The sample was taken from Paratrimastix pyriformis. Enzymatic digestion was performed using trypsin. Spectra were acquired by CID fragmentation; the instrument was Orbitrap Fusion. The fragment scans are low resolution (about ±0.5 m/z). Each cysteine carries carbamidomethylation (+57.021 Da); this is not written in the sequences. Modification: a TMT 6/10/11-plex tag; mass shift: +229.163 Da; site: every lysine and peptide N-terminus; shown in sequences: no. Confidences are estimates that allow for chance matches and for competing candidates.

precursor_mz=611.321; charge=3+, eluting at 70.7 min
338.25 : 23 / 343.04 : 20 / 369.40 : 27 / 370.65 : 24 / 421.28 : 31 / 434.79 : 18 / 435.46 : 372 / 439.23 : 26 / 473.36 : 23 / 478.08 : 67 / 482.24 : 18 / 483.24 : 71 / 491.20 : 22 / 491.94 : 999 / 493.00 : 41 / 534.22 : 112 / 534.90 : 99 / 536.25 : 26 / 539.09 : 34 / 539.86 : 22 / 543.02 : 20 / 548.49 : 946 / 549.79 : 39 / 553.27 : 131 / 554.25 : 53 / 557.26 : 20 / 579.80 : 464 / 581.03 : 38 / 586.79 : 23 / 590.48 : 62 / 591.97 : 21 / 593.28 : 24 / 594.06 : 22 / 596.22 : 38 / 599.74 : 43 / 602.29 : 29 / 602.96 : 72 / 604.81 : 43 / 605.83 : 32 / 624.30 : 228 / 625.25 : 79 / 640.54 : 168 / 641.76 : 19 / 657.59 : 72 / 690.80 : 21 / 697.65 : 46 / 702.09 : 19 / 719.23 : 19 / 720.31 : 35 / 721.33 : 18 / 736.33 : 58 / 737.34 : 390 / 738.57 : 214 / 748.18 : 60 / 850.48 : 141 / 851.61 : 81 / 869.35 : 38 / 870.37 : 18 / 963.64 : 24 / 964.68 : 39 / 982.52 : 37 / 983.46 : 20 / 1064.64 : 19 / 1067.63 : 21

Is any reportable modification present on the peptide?
No modification to report.

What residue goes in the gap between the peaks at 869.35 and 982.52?
The residue mass of leucine or isoleucine (L/I) is 113.08, which matches the gap of 113.17.

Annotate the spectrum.
338.25 (y2+ +YR), 439.23 (y3+ +T), 553.27 (y4+ +N), 624.30 (y5+ +A), 737.34 (y6+ +I), 850.48 (y7+ +I), 963.64 (y8+ +L), 869.35 (b6+), 435.46 (b6++), 982.52 (b7+ +L), 491.94 (b7++), 548.49 (b8++ +I), 604.81 (b9++ +I), 640.54 (b10++ +A), 421.28 (y3-H2O+), 536.25 (y4-NH3+), 554.25 (y4+ 13C), 625.25 (y5+ 13C), 851.61 (y7+ 13C), 870.37 (b6+ 13C), 983.46 (b7+ 13C)

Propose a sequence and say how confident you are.
SHNDGELIIANTYR
Match probability: 0.99
Other possibilities: none in contention

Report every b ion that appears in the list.
b6, b7, b8, b9 and b10.

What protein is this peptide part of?
non-specific serine/threonine protein kinase (PAPYR_9415, A0ABQ8U8H0), residues 42 to 55.

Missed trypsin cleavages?
Missed cleavages: none.

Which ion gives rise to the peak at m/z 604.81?
The peak at m/z 604.81 is assigned to b9++, which represents the first 9 residues (SHNDGELII), charge 2+.